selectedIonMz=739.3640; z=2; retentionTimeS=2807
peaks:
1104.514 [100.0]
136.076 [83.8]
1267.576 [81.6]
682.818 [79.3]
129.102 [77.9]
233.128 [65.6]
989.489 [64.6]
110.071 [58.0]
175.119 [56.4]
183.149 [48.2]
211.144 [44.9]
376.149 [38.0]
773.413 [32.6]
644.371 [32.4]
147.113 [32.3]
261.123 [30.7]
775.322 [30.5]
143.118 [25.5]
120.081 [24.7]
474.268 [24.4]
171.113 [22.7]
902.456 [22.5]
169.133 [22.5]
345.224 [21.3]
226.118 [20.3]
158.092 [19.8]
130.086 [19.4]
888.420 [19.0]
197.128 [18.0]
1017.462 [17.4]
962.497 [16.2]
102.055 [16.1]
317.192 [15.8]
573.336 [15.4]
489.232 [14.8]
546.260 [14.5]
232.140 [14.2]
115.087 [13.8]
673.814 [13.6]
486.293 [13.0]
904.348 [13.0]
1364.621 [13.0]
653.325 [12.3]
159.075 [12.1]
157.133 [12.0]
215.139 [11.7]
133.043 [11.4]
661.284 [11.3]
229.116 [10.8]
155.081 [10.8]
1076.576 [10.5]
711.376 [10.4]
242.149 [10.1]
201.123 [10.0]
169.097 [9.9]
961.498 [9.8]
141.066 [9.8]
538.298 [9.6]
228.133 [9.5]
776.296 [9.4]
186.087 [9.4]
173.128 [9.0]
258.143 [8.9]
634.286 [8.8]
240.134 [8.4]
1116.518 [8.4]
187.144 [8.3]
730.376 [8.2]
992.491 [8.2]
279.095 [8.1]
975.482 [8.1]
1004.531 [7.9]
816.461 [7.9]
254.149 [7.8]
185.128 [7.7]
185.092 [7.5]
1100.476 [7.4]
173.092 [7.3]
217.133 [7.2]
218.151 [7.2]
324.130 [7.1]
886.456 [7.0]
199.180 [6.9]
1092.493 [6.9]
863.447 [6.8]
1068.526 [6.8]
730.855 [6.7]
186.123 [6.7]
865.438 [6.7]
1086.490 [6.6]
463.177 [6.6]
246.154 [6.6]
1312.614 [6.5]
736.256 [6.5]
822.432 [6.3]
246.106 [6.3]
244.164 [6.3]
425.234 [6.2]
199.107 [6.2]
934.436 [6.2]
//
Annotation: Imm-E at 102.055 | Imm-Y at 136.076 | y1-NH3 at 158.092 | y1 at 175.119 | a2 at 183.149 | VE-CO internal at 201.123 | b2 at 211.144 | VE internal at 229.116 | y2 at 232.140 | PY-CO internal at 233.128 | PY internal at 261.123 | YD internal at 279.095 | y3 at 345.224 | PYD internal at 376.149 | PYDS internal at 463.177 | y4 at 474.268 | b4 at 489.232 | y5 at 573.336 | y11^2 at 634.286 | y6 at 644.371 | y12-H2O^2 at 673.814 | y12^2 at 682.818 | y7 at 773.413 | y8 at 902.456 | y9 at 989.489 | y10 at 1104.514 | y11 at 1267.576 | y12 at 1364.621
Hits: {"LPYDSEEAVELGR": "confident"}
Elemental formula: C64H100N16O24
Error: +2.6 ppm
Share of listed intensity explained: 52%
Bond coverage: 12 of 12
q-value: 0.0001
Observed mass: 1476.713 Da
Order not fixed by the main ion series: none
Probably co-isolated: GLEEM[+15.9949]C[+57.0215]PAPVVEINDNDAAR/3 at m/z 739.34, with b2 at 171.113 | y2 at 246.154 | y3 at 317.192 | y5 at 546.260 | y6 at 661.284 | y8 at 888.420 | b8 at 904.348 | y9 at 1017.462 | b10 at 1100.476 | y10 at 1116.518

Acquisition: The sample was taken from Moorella thermoacetica ATCC 39073. Conditions of this sample: strain: ATCC 39073; material: spores; treatment: sporulation at 55 °C; medium: meat liver agar; extract: total spore protein extract. Protein cleavage by trypsin. Fragment spectra were generated by HCD and measured on Exactive Plus.